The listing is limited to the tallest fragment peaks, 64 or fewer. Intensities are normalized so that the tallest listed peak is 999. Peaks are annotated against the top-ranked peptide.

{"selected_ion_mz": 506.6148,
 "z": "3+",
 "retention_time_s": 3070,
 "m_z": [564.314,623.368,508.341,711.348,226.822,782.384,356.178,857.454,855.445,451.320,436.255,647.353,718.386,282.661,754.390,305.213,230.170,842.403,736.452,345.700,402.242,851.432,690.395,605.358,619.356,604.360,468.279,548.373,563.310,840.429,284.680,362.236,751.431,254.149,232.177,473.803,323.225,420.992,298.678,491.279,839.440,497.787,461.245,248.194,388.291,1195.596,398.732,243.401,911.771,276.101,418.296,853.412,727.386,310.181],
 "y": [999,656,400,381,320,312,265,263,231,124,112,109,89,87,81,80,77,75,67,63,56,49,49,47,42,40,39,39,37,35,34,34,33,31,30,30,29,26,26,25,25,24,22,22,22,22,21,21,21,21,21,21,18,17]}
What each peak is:
451.320: y1 +K(+304.21)
508.341: y2 +G
623.368: y3 +D
736.452: y4 +I
436.255: b1 +(+304.21)-M
564.314: b3 +AG
711.348: b4 +M(+15.99)
782.384: b5 +A
605.358: y3-H2O
647.353: b4-CH4SO
718.386: b5-CH4SO
754.390: a5
276.101: int. AGM(+15.99)
305.213: cleaved tag
Matches:
- (+304.21)-MAGM(+15.99)AIDGK(+304.21) | 99%
Modified residues: a TMTpro tag on the N-terminus, oxidation on M4 and a TMTpro tag on K9
Explained intensity: 60%
Backbone bonds with an ion: 7 of 8
Stretches of unproven order: A2-G3

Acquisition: The protease here was trypsin. The experiment used Orbitrap Fusion Lumos as its mass spectrometer.